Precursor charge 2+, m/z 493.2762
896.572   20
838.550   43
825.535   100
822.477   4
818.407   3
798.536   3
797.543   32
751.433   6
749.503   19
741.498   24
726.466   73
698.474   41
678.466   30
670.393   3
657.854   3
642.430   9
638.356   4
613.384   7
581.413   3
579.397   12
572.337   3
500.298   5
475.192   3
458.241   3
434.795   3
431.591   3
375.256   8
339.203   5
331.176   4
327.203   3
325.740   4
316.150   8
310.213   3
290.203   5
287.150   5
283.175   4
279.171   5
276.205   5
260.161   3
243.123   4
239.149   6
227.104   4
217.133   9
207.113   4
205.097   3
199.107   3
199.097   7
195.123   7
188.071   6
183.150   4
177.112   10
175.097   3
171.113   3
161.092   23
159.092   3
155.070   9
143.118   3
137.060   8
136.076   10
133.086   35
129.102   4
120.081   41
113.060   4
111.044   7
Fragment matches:
316.150: y3 +PEA
500.298: b4
613.384: b5 +L
670.393: b6 +G
Peptide matches: {"KTNRLGPEA": "leaning, 80%", "something else": "doubtful, 20%"}
Precursor neutral mass: 984.538 Da
Likely interfering peptide: FPVRLLVAA/2 at m/z 493.31, with y2 161.092, y3 260.161, y6 642.430, b6 726.466, y7 741.498, b7 825.535, y8 838.550, b8 896.572

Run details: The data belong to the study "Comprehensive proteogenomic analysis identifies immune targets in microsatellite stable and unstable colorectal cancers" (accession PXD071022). organism=Homo sapiens. Recorded for this sample: material: primary tumor tissue (colon); clinical group: colorectal adenocarcinoma; extract: HLA class I peptides (W6/32 immunoprecipitation). A protease was not used on the sample before the peptides were measured. Measurements were performed with Orbitrap Ascend as the instrument.